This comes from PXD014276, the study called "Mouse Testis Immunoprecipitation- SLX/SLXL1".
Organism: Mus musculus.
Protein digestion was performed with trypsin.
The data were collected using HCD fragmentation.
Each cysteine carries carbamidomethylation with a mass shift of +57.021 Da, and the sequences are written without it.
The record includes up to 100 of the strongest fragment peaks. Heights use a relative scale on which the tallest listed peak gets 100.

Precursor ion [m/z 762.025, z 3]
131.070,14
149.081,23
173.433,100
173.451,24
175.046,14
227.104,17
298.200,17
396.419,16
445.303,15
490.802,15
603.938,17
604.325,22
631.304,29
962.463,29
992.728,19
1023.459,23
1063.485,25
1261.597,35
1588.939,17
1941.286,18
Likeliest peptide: PENEKEPAQPTTNEDALDTGK
Posterior probability: 60%
Next best: none found
Precursor neutral mass: 2283.053 Da
Fragment annotation: 227.104 = b2; 604.325 = y6; 631.304 = y12++; 1023.459 = b9; 1063.485 = y10; 1261.597 = y12